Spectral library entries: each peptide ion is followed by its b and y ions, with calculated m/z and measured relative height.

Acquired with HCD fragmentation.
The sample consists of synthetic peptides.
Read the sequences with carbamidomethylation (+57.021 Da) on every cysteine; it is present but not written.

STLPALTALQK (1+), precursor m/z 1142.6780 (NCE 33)
147.113 4 y1
275.171 14 y2
302.171 8 b3
388.255 26 y3
399.224 5 b4
459.293 44 y4
470.261 25 b5
560.340 51 y5
583.345 16 b6
673.424 27 y6
684.393 10 b7
744.461 3 y7
755.430 23 b8
841.514 100 y8
868.514 13 b9
954.598 14 y9
996.572 4 b10

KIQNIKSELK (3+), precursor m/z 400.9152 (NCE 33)
147.113 91 y1
242.186 24 b2
260.197 88 y2
302.687 3 y5++
370.245 12 b3
389.239 21 y3
406.753 6 b7++
416.250 6 y7++
471.274 45 b8++
476.271 100 y4
480.280 18 y8++
484.288 15 b4
536.822 27 y9++
597.372 18 b5
604.366 55 y5
717.451 15 y6
831.493 30 y7
959.552 9 y8

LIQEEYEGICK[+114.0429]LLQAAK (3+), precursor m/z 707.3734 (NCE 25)
147.113 6 y1
218.150 5 y2
227.175 42 b2
289.187 10 y3
355.234 15 b3
417.246 11 y4
443.279 4 y7++
484.277 4 b4
523.295 15 y8++
530.330 12 y5
579.837 3 y9++
608.348 14 y10++
613.319 3 b5
643.414 8 y6
672.869 10 y11++
754.401 19 y12++
776.383 1 b6
818.922 19 y13++
883.443 50 y14++
885.552 4 y7
905.425 2 b7
947.472 100 y15++
962.447 3 b8
1004.014 10 y16++
1045.582 11 y8
1075.531 2 b9
1215.688 8 y10
1344.730 2 y11
1507.794 2 y12

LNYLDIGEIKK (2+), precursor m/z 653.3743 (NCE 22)
147.113 16 y1
228.134 100 b2
275.208 16 y2
388.292 13 y3
391.198 74 b3
504.282 11 b4
539.811 69 y9++
574.356 43 y5
596.832 63 y10++
619.309 36 b5
687.440 62 y6
732.393 10 b6
802.467 83 y7
915.551 70 y8
918.457 10 b8
1031.541 6 b9
1078.614 89 y9
1192.657 4 y10

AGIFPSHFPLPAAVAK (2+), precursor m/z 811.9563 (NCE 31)
147.113 26 y1
218.150 54 y2
242.150 78 b3
317.218 17 y3
388.255 5 y4
389.218 11 b4
459.293 3 y5
486.271 3 b5
525.808 20 y10++
534.287 5 b10++
556.345 40 y6
569.324 10 y11++
582.814 8 b11++
617.851 93 y12++
653.851 22 b13++
691.385 53 y13++
703.385 4 b14++
710.362 18 b7
738.904 4 b15++
747.927 4 y14++
766.482 100 y8
857.430 44 b8
913.551 45 y9
1050.609 17 y10
1067.567 25 b10
1137.641 16 y11
1234.694 72 y12
1306.694 19 b13
1405.763 11 b14

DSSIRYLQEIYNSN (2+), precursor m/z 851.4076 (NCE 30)
133.061 5 y1
203.066 16 b2
220.093 12 y2
290.098 2 b3
334.136 15 y3
418.219 2 b7++
482.248 10 b8++
497.199 13 y4
546.770 32 b9++
559.283 12 b5
603.312 5 b10++
610.283 1 y5
684.843 2 b11++
722.347 7 b6
785.381 7 b13++
835.431 29 b7
867.384 1 y7
963.489 35 b8
1092.532 100 b9
1205.616 94 b10
1299.633 2 y10
1368.679 42 b11
1482.722 9 b12

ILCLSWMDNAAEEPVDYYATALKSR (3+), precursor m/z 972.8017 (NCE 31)
175.119 17 y1
227.175 25 b2
262.151 17 y2
387.206 64 b3
390.246 17 y3
500.290 6 b4
503.330 11 y4
536.793 4 y9++
574.367 13 y5
587.322 4 b5
594.306 4 y10++
643.841 4 y11++
675.415 21 y6
692.367 36 y12++
746.452 36 y7
756.888 4 y13++
821.410 6 y14++
856.928 4 y15++
892.447 6 y16++
909.515 26 y8
949.468 9 y17++
1006.982 11 y18++
1072.579 42 y9
1165.542 9 y20++
1187.605 30 y10
1204.549 4 b10
1209.057 11 y21++
1265.600 4 y22++
1275.586 4 b11
1286.674 8 y11
1345.615 6 y23++
1383.727 100 y12
1512.769 21 y13
1641.812 19 y14
1712.849 13 y15
1783.886 4 y16
1897.929 4 y17

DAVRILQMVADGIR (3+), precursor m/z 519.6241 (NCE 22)
187.071 7 b2
266.148 2 y5++
286.140 2 b3
315.682 9 y6++
334.708 4 b6++
345.224 11 y3
381.202 6 y7++
398.737 33 b7++
442.241 2 b4
445.232 3 y8++
460.251 24 y4
464.258 32 b8++
513.792 17 b9++
531.289 100 y5
549.310 4 b10++
555.325 6 b5
630.357 28 y6
636.366 5 y11++
668.409 12 b6
685.900 16 y12++
761.397 22 y7
796.468 34 b7
889.456 4 y8
927.508 34 b8
1026.576 2 b9

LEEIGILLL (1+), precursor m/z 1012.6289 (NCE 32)
243.134 69 b2
245.186 16 y2
358.270 3 y3
372.177 91 b3
485.261 24 b4
542.282 100 b5
655.366 80 b6
768.450 24 b7
881.534 4 b8

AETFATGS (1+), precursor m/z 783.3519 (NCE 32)
163.071 7 y2
201.087 58 b2
264.119 23 y3
302.135 100 b3
335.156 11 y4
449.203 28 b4
482.225 8 y5
520.240 17 b5
621.288 9 b6

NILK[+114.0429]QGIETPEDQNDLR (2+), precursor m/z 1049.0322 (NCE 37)
175.119 23 y1
228.134 54 b2
288.203 100 y2
341.218 12 b3
403.230 6 y3
517.273 7 y4
645.331 71 y5
760.358 21 y6
889.401 3 y7
986.454 71 y8
1087.501 35 y9
1216.544 37 y10
1329.628 12 y11
1386.650 69 y12
1514.708 18 y13
1756.846 4 y14